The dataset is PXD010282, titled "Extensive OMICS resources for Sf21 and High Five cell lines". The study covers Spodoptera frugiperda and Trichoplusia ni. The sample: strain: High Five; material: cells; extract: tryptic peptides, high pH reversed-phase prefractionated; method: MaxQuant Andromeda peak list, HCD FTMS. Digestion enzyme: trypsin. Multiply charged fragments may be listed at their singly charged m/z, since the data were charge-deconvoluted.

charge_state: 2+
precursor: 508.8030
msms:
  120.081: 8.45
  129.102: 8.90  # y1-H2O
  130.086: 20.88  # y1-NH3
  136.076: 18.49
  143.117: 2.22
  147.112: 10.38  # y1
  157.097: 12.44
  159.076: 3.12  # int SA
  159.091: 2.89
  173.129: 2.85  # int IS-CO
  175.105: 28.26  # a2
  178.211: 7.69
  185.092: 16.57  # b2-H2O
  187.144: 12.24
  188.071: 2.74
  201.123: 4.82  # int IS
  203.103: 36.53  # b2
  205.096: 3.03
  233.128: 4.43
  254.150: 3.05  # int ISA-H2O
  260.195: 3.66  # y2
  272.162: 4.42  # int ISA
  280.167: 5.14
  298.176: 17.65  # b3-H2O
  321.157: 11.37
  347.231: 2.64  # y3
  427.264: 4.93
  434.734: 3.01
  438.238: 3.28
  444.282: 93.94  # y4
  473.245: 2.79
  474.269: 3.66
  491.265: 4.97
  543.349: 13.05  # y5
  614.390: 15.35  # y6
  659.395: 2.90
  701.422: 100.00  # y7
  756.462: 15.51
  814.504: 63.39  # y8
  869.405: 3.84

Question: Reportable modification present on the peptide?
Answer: Nope.

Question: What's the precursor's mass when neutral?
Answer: That works out to 1015.591 Da: (m/z − 1.00728) × 2.

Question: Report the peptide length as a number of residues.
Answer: 10 residues in total.

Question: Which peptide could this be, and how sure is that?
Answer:
1) TTISAVPSLK, confident, 99%